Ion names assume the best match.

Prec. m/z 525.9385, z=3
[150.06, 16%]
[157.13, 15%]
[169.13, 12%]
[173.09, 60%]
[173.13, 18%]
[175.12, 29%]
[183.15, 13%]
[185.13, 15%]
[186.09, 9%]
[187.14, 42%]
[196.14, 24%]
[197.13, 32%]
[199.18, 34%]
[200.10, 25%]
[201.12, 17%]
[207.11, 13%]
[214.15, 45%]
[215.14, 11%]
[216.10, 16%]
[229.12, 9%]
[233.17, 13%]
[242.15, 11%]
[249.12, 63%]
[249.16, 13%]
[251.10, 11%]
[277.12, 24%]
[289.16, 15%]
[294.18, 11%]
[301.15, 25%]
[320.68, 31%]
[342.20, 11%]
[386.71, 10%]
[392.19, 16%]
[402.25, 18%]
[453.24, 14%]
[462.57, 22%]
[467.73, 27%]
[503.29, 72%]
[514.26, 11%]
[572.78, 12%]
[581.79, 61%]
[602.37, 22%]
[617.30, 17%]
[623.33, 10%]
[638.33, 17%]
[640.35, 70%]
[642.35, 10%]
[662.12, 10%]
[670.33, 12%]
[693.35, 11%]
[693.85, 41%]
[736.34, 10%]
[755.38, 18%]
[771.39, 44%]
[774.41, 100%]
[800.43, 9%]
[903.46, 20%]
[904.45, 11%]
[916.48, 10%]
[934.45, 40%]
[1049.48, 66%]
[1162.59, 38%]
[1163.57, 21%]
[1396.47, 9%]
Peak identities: y1 +R 175.12, y2 +N 289.16, y3 +I 402.25, y4 +T 503.29, y5 +H 640.35, y5 2+ 320.68, y6 +M 771.39, y7 +Y 934.45, y7 2+ 467.73, y8 +D 1049.48, y9 +L 1162.59, y9 2+ 581.79, y10 2+ +I 638.33, b2 +TA 173.09, b3 +Q 301.15, b6 +ILD 642.35, y5-NH3 623.33, y9-H2O 2+ 572.78, y11-H2O 2+ 693.35, y11-NH3 2+ 693.85, int. TI-CO 187.14, int. TI-H2O 197.13, int. AQ 200.10, int. QI-CO 214.15, int. TI 215.14, int. QI 242.15, int. ILD 342.20
Assignment: TAQILDYMHTINR - confident, 99%
Modifications: none; Chemical formula: C68H110N20O21S; Calculated monoisotopic mass: 1574.7875 Da; Cleavages seen: 11 of 12; Residues the ladder does not order: T1-A2

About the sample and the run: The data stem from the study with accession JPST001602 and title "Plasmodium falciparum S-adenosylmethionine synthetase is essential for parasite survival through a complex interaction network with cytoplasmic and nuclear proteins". Recorded for this sample: organism: Plasmodium falciparum; strain: NF54; extract: streptavidin pull-down of biotinylated proteins; method: nanoLC-MS/MS Orbitrap Exploris 480 DDA positive mode. Protein cleavage by trypsin. Fragment ions were generated by HCD.